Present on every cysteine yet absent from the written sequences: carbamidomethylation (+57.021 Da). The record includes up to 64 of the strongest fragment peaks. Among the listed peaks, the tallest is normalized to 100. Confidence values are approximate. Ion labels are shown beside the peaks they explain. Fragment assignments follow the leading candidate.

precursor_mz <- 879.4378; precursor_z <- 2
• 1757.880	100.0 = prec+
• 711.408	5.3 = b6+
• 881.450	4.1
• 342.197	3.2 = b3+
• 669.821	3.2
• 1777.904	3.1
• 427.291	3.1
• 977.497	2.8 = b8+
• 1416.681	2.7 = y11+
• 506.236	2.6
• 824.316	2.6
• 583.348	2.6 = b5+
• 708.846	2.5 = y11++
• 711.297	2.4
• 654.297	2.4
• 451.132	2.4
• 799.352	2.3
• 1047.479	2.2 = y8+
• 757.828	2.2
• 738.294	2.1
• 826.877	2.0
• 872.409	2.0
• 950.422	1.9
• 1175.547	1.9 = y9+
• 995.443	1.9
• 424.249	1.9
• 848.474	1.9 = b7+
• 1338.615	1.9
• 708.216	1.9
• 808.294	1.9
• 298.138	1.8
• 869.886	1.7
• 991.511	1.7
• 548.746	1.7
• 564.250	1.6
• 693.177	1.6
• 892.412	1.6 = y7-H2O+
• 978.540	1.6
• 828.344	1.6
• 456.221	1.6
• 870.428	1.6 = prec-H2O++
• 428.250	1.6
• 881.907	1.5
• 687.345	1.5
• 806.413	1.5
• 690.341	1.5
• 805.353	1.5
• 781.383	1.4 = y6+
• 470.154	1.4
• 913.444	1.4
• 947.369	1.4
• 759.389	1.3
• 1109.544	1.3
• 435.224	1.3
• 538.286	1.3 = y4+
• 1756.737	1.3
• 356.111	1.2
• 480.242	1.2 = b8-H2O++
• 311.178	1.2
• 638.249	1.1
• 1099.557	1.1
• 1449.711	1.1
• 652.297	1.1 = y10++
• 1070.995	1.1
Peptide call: IEVLQQHENEDIYK (prob. 99%)
Modified residues: none | Molecular formula: C77H120N20O27 | Calculated monoisotopic mass: 1756.8632 Da | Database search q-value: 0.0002 | Protein: Importin subunit alpha-4 (KPNA3, O00505) | Species: Homo sapiens | Measured neutral mass: 1756.861 Da

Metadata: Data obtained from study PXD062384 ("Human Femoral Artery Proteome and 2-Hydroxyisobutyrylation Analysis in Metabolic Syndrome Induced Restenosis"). Sample source (organism): Homo sapiens. Protease for the digest: trypsin. What were the spectra measured on? timsTOF Pro. The peak lists were processed by MaxQuant, which moves fragments of known charge to their 1+ m/z.